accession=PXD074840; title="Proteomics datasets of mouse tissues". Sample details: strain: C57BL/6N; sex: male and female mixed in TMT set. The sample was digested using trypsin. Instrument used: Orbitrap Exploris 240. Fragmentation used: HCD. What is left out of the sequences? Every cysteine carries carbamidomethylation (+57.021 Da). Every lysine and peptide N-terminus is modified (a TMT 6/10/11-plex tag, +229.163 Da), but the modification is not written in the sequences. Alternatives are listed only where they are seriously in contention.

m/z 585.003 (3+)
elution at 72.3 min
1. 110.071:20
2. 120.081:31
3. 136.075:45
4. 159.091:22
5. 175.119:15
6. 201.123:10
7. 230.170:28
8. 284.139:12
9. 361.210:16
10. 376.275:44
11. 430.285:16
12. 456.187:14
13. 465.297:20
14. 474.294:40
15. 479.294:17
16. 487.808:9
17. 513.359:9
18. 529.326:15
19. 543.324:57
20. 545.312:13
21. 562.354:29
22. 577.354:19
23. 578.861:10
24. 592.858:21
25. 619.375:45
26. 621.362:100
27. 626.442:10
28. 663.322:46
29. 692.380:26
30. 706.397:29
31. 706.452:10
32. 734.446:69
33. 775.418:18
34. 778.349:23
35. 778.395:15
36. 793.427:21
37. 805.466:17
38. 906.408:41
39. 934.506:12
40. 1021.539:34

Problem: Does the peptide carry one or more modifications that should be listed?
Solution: No modifications to list.

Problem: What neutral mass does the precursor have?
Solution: 1751.987 Da = 3 × (m/z − 1.00728).

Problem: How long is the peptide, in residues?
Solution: 11 amino acid residues.

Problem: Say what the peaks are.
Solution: 376.275: y1; 562.354: y2; 619.375: y3; 430.285: b2; 577.354: b3; 706.397: b4; 793.427: b5; 1021.539: b7; 775.418: b5-H2O; 120.081: immonium F; 159.091: immonium W; 230.170: intact tag

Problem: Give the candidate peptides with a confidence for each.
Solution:
#1 TVFESLDLGWK - 0.99
Another precursor seems to contribute: MLFLLGADGGCITR, 3+, precursor 584.98. Ions: 175.119: y1; 474.294: b2; 621.362: b3; 663.322: y6; 734.446: b4; 778.349: y7; 906.408: y9